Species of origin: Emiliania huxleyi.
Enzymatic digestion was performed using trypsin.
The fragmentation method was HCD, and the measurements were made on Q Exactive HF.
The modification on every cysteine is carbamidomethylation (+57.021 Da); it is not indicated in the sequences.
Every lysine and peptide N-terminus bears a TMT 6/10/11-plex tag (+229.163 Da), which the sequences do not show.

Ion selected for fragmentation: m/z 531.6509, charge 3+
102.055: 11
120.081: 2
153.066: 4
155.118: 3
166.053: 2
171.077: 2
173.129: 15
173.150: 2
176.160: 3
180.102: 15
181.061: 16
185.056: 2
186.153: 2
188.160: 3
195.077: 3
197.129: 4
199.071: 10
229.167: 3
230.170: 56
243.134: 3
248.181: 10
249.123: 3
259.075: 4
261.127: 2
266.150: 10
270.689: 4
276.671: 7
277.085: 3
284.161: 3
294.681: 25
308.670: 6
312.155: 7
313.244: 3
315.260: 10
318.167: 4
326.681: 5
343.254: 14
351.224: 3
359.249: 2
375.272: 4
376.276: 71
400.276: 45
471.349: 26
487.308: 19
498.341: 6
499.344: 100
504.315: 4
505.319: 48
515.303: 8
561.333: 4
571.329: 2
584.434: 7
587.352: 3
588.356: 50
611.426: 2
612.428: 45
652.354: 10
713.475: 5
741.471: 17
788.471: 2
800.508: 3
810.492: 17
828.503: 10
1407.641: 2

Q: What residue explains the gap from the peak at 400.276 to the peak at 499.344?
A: Here the gap is 99.068, a match for valine (V) with its residue mass of 99.068.

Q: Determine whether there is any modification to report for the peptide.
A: Yes. On the peptide: oxidation on M8.

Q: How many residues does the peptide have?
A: 10 residues long.

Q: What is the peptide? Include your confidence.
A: IGVIESLM[Oxidation]EK (prob. 99%)

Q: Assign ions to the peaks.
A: b3 499.344, y1 376.276, intact tag 230.170, y3-CH4SO 588.356, y2 505.319, b4 612.428, b2 400.276, a3 471.349, y3-CH4SO^2 294.681, y2-H2O 487.308, b5 741.471, b6-H2O 810.492, b1 343.254, imm. E 102.055, a1 315.260, b6 828.503, y3 652.354, a4 584.434, y3^2 326.681, a5 713.475, y3-NH3^2 318.167, internal M[Oxidation]E-H2O 259.075, internal M[Oxidation]E 277.085, internal IE 243.134, a6 800.508, y5-CH4SO 788.471, y1-NH3 359.249, internal LM[Oxidation] 261.127

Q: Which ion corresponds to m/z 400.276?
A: m/z 400.276 is b2: the first 2 residues (IG), charge 1+.

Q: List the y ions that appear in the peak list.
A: y1, y2 and y3.